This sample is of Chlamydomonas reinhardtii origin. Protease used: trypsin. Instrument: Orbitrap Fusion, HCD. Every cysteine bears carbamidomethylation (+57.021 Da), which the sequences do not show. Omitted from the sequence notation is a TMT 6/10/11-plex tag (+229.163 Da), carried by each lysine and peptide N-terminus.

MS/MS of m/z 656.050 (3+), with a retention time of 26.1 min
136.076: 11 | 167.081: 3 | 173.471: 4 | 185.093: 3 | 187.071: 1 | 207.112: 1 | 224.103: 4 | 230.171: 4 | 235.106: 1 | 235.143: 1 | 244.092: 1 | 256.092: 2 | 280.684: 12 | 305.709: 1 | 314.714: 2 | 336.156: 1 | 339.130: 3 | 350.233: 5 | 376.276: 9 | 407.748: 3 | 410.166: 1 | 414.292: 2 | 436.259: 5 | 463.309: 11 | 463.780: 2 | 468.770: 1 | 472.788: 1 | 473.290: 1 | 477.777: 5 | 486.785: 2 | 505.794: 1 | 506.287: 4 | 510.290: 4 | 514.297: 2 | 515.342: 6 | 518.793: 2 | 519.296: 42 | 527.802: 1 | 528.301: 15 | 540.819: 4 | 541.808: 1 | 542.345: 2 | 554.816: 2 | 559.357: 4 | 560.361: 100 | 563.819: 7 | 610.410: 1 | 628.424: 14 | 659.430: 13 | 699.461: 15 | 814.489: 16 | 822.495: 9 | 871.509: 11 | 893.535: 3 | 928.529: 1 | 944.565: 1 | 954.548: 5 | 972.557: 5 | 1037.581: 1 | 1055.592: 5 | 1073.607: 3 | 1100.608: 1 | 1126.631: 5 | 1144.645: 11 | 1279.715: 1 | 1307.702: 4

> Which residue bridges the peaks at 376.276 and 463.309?
Here the gap is 87.033, a match for serine (S) with its residue mass of 87.032.

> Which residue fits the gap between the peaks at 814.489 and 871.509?
Taking the difference yields 57.020, in agreement with glycine (G), residue mass 57.021.

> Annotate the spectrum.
{"y3": 560.361, "b6": 814.489, "b5": 699.461, "b4": 628.424, "y4": 659.430, "y3²⁺": 280.684, "b7": 871.509, "imm. Y": 136.076, "y2": 463.309, "b10": 1144.645, "y5": 822.495, "y1": 376.276, "b3": 515.342, "b8": 972.557, "b10-H2O": 1126.631, "b8-H2O": 954.548, "b9-H2O": 1055.592, "tag ion": 230.171, "b11": 1307.702, "b9": 1073.607, "y6": 893.535, "int. PS": 185.093, "int. PS-H2O": 167.081, "b2": 414.292, "int. AD": 187.071, "int. AY": 235.106, "int. TAY": 336.156, "int. ADG": 244.092, "int. AY-CO": 207.112, "a11": 1279.715, "a8": 944.565, "b4-H2O": 610.410}

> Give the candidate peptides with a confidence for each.
1) ALTLADGTTAYVPSK	confident

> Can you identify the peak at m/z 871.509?
m/z 871.509 is assigned as b7, that is, the first 7 residues (ALTLADG), charge 1+.